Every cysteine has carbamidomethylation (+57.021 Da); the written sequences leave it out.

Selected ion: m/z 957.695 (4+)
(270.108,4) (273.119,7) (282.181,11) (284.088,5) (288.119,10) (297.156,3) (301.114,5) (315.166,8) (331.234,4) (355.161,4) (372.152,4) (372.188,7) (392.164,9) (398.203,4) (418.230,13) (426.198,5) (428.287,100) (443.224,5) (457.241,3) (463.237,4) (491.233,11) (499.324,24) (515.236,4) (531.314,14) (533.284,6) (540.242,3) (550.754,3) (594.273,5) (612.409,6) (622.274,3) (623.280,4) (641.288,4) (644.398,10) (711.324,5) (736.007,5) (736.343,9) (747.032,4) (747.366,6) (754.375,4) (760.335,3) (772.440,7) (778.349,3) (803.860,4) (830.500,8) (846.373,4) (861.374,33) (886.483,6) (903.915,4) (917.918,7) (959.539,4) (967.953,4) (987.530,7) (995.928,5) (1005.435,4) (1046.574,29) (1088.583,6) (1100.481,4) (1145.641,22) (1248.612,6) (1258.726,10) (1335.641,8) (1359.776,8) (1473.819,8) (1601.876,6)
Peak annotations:
y3 331.234
y4 428.287
y5 499.324
y6 612.409
y7 772.440
y8 886.483
y9 987.530
y10 1088.583
y11 1248.612
y12 1335.641
b3 288.119
b7 778.349
b3-H2O 270.108
b7-H2O 760.335
b19-H2O 2+ 995.928
SNA internal 273.119
LAP internal 282.181
GQD internal 301.114
AGQD internal 372.152
VSNA internal 372.188
PM(ox)F internal 392.164
PM(ox)FV internal 491.233
PM(ox)FVM internal 622.274
Proposed sequence: DATPM(ox)FVMGVNHASYAGQDIVSNASCTTNCLAPIAK
Confidence: 85%
Runners-up: none of these (15%)
Modifications: oxidation on M5
Chemical formula: C161H255N45O55S4
Calculated mass: 3826.7423 Da
Protein: Glyceraldehyde-3-phosphate dehydrogenase (gapA, G9BXQ4)
Residues: 125-160
Species: Vibrio anguillarum

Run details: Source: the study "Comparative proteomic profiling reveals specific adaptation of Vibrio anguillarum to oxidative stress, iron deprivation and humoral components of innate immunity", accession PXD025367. organism=Vibrio anguillarum. The digesting enzyme was trypsin. The instrument was Q Exactive, and the fragmentation method was HCD.